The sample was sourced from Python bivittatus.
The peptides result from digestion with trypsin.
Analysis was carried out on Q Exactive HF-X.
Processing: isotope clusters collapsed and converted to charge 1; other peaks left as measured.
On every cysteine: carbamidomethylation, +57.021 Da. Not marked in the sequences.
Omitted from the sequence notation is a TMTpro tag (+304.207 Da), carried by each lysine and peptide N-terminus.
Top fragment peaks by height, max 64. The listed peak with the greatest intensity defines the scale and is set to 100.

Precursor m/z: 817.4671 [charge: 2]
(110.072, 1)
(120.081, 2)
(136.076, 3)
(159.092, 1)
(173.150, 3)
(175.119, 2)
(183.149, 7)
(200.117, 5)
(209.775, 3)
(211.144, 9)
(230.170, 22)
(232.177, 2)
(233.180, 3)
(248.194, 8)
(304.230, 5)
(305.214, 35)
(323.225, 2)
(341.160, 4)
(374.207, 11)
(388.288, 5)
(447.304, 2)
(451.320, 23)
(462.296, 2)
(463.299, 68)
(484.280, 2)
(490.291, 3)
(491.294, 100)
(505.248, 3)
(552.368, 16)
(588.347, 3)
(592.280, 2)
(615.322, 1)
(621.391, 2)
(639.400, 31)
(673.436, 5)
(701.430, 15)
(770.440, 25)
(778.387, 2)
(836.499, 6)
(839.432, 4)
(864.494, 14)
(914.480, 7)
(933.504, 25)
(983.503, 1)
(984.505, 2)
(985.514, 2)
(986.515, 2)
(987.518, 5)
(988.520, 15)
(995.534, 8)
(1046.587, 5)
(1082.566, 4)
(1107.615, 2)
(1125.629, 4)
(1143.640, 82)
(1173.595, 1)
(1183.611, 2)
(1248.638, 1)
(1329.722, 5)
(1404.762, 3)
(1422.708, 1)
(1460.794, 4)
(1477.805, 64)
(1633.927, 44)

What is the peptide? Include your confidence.
WPLYMSTK [0.99]

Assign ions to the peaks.
y_1 at 451.320, y_2 at 552.368, y_3 at 639.400, y_4 at 770.440, y_5 at 933.504, y_6 at 1046.587, y_7 at 1143.640, b_1 at 491.294, b_2 at 588.347, b_3 at 701.430, b_4 at 864.494, b_5 at 995.534, b_6 at 1082.566, b_7 at 1183.611, y_3-H2O at 621.391, y_7-H2O at 1125.629, a_1 at 463.299, a_3 at 673.436, a_4 at 836.499, precursor at 1633.927, int. PL-CO at 183.149, int. PL at 211.144, int. PLY at 374.207, int. PLYM at 505.248, int. PLYMS at 592.280, Imm-Y at 136.076, Imm-W at 159.092, whole tag at 305.214

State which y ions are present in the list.
y1, y2, y3, y4, y5, y6 and y7.

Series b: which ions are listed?
b1, b2, b3, b4, b5, b6 and b7.

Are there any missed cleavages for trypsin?
The peptide contains none.